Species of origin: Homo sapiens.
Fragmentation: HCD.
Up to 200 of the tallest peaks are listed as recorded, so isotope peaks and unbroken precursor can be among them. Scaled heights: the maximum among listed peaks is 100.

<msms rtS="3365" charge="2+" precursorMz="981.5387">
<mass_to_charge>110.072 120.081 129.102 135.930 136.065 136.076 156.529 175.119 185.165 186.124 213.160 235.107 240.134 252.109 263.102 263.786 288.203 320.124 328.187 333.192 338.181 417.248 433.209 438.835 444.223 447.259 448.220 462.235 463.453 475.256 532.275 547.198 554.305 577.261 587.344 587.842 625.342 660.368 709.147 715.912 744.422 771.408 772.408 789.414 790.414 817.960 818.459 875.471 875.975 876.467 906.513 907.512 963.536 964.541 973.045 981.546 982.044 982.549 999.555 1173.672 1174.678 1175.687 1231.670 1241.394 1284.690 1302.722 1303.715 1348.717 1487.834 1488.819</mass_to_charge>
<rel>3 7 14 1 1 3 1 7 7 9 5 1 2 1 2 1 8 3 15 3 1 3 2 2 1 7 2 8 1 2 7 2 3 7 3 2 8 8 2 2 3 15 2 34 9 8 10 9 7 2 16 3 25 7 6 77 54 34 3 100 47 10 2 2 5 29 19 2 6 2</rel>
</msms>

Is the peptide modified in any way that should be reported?
No, there is none to report.

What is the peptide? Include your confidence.
LVDFGKEPLGPALAHELR (prob. 0.99)

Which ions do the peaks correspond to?
ion	m/z
imm H	110.072
imm F	120.081
y1	175.119
a2	185.165
internal GK	186.124
b2	213.160
internal DF-28	235.107
internal DF	263.102
y2	288.203
internal DFG	320.124
b3	328.187
internal FGK	333.192
y3	417.248
a4	447.259
internal DFGK	448.220
internal FGKE	462.235
b4	475.256
b5	532.275
y4	554.305
y11^2	587.344
y11^2 13C	587.842
y5	625.342
b6	660.368
y13^2	715.912
y14^2	744.422
b7-18	771.408
b7-18 13C	772.408
b7	789.414
b7 13C	790.414
y15^2	817.960
y15^2 13C	818.459
y16^2	875.471
y16^2 13C	875.975
y8	906.513
y8 13C	907.512
y9	963.536
y9 13C	964.541
precursor^2	981.546
precursor^2 13C	982.044
precursor^2 13C2	982.549
b9	999.555
y11	1173.672
y11 13C	1174.678
y11 13C2	1175.687
y12	1302.722
y12 13C	1303.715
y14	1487.834

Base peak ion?
It is y11 at m/z 1173.672: the last 11 residues (PLGPALAHELR), charge 1+.

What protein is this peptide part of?
Methanethiol oxidase (SELENBP1, Q13228), residues 443 to 460.